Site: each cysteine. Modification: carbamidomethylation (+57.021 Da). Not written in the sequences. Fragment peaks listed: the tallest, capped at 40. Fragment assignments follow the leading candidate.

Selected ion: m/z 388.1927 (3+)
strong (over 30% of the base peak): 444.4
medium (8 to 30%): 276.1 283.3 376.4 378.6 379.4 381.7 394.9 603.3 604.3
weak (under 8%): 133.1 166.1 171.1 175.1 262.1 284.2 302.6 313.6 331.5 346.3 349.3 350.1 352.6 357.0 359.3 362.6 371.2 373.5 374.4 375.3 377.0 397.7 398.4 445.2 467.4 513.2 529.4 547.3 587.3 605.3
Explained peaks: 175.1 [y1]; 276.1 [b2]; 375.3 [b3]; 394.9 [y7(2+)]; 444.4 [y8(2+)]
Candidate: DCVAIASDRR
Match confidence: very strong, 99%
Modified residues: only the fixed ones
Molecular formula: C45H79N17O17S
Theoretical neutral mass: 1161.5561 Da
Precursor mass error: +0.2 ppm
Explained intensity: 41%
Bonds covered: 3 of 9
Neutral mass: 1161.556 Da
Order taken from the database: D1-C2, A4-R9

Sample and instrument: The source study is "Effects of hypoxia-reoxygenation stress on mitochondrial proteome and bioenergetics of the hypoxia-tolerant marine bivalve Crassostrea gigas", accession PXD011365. In terms of species, the sample is from Magallana gigas. Digestion: trypsin. The fragment scans are low resolution (about ±0.5 m/z).